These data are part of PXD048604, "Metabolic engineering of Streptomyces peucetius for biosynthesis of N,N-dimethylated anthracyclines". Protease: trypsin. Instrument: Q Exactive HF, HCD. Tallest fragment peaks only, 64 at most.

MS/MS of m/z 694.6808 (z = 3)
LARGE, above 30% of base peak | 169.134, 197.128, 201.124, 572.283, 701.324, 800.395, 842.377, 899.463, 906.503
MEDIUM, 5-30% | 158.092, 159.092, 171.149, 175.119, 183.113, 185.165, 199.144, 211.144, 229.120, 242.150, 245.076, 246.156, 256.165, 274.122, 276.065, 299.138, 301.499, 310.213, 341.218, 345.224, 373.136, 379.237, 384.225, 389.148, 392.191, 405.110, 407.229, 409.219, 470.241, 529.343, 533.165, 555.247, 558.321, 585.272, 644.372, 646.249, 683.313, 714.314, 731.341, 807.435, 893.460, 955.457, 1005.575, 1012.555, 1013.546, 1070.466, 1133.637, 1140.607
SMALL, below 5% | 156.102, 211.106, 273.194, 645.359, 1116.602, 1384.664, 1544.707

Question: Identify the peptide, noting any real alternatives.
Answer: EVPVIC(+57.02)DEQLVVEYYAR (confidence 0.99)

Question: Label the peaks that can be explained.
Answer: y6 (800.395); y5 (701.324); y4 (572.283); a2 (201.124); y7 (899.463); internal VP (197.128); internal VP-CO (169.134); y1 (175.119); internal PVIC(+57.02)D (585.272); internal QL (242.150); b2 (229.120); y8 (1012.555); y3 (409.219); y3-NH3 (392.191); y2 (246.156); internal PVIC(+57.02)DE (714.314); internal PVI (310.213); internal C(+57.02)DEQ (533.165); internal VV-CO (171.149); internal C(+57.02)DE (405.110); internal QLV (341.218); y9 (1140.607); internal C(+57.02)D (276.065); internal IC(+57.02) (274.122); internal PVIC(+57.02) (470.241); internal VV (199.144); internal VEYY (555.247); y5-H2O (683.313); internal IC(+57.02)D (389.148); internal DE (245.076); b4-H2O (407.229); internal DEQ (373.136); y1-NH3 (158.092); b2-H2O (211.106); y12 (1544.707); y11 (1384.664)